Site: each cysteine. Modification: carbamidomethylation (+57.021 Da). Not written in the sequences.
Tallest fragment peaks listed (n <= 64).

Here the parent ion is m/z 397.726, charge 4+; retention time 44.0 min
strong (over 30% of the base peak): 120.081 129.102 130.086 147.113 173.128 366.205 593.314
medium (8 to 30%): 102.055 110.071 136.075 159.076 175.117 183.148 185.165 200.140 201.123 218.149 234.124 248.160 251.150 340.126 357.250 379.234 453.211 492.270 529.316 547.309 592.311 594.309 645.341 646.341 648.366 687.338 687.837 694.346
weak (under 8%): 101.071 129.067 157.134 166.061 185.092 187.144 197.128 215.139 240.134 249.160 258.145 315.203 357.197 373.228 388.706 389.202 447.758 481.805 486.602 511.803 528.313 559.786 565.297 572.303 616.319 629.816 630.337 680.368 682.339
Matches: {"LHSDLKGEHTLPIK": "99%"}
PTMs: none
Calculated monoisotopic mass: 1586.8780 Da
Matched intensity: 36%
Peaks accounted for: y1 +K at 147.113, y3 +PI at 357.250, y8 2+ at 447.758, y9 2+ +K at 511.803, y10 3+ +L at 379.234, y13 3+ +HSD at 492.270, b2 +LH at 251.150, b4 +SD at 453.211, b10 2+ at 559.786, b11 2+ +L at 616.319, y1-H2O at 129.102, y1-NH3 at 130.086, internal HSD at 340.126, Imm-E at 102.055, Imm-H at 110.071

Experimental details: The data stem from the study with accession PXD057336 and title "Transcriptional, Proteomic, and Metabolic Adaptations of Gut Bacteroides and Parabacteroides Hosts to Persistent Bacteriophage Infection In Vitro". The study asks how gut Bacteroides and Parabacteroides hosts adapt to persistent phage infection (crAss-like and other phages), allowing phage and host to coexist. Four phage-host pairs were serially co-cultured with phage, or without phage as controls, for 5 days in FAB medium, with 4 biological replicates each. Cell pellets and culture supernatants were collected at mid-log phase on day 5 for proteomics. Peptides were produced with trypsin as the protease. Tandem mass spectra were obtained on Orbitrap Exploris 480 by means of HCD fragmentation.